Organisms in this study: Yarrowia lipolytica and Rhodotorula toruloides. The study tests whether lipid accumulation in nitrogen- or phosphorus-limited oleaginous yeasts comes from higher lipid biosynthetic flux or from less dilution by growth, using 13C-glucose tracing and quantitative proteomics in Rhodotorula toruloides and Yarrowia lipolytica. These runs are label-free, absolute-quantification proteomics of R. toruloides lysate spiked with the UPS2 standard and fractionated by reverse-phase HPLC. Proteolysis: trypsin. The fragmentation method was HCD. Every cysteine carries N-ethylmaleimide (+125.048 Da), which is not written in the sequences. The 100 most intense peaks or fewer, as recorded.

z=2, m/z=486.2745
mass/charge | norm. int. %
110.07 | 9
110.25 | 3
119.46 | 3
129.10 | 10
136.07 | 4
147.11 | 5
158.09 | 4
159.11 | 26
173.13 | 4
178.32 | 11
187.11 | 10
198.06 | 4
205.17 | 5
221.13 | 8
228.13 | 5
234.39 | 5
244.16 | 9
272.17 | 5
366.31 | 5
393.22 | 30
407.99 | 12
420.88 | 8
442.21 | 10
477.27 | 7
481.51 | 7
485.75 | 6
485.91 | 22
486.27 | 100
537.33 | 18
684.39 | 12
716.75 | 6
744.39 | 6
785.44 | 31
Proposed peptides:
#1 SVTFHRPK (prob. 99%)
Modified residues: none
Chemical formula: C44H70N14O11
Calculated mass: 970.5348 Da
Bond coverage: 5 of 7
Measured neutral mass: 970.534 Da
Termini: one end was not made by the enzyme
Residues the ladder does not order: S1-V2, H5-R6
Assignments: 110.07 = imm H; 129.10 = y1-H2O; 147.11 = y1; 159.11 = a2; 187.11 = b2; 244.16 = y2; 393.22 = y6++; 477.27 = precursor-H2O++; 486.27 = precursor++; 537.33 = y4; 684.39 = y5; 785.44 = y6